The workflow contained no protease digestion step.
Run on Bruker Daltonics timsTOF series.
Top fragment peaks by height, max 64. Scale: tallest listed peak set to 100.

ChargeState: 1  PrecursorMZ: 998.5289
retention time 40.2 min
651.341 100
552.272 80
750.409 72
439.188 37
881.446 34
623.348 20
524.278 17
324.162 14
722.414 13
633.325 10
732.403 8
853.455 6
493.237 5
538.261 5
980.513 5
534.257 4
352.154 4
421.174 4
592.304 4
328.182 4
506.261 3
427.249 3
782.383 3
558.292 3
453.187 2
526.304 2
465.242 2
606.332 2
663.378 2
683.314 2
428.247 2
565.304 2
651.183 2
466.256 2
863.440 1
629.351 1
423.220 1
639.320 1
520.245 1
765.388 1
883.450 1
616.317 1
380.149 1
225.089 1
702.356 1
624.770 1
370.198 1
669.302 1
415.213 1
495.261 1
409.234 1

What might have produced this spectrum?
SHVDLVVMV (near certain, 99%)

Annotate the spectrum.
324.162  b3
439.188  b4
552.272  b5
651.341  b6
750.409  b7
881.446  b8
421.174  b4-H2O
534.257  b5-H2O
633.325  b6-H2O
732.403  b7-H2O
863.440  b8-H2O
524.278  a5
623.348  a6
722.414  a7
853.455  a8
980.513  precursor-H2O
328.182  int VDL
352.154  int HVD
427.249  int VDLV
465.242  int HVDL
428.247  int VDLV isotope